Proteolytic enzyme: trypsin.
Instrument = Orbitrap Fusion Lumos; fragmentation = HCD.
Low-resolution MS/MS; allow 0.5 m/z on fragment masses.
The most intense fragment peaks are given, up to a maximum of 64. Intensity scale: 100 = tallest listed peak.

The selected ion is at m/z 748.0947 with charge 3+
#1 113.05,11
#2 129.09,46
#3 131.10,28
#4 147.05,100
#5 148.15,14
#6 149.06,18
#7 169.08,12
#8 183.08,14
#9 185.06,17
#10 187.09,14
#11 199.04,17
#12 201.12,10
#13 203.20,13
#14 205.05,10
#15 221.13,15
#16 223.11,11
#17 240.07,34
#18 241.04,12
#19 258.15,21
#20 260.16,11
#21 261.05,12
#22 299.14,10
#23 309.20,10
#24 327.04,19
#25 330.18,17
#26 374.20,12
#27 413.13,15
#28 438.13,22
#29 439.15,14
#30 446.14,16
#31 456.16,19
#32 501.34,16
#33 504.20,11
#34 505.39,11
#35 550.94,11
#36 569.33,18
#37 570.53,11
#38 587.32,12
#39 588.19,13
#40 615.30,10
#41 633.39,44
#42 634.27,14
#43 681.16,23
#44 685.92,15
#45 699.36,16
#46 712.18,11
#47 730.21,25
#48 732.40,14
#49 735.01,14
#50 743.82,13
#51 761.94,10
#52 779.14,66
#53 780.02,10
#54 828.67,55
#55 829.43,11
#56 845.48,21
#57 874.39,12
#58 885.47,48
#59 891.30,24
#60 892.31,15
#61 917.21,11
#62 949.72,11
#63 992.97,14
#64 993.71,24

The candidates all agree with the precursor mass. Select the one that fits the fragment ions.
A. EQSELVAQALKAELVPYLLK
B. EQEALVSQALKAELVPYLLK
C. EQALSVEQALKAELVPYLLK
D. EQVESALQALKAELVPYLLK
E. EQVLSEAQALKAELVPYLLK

A, which is EQSELVAQALKAELVPYLLK. Looking at matched b and y ions, we get 16 for A, 12 for B, 12 for C, 12 for D and 14 for E.

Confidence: confident, 99%
Peak identities:
129.09,y1-H2O+
147.05,y1+
187.09,y3++
240.07,b2-H2O+
258.15,b2+
260.16,y2+
446.14,a4+
456.16,b4-H2O+
587.32,b5+ or y10++
633.39,y5+
634.27,y5+ M+1
699.36,b13++
732.40,y6+
779.14,y14++
828.67,y15++
845.48,y7+
885.47,b8+
949.72,y17++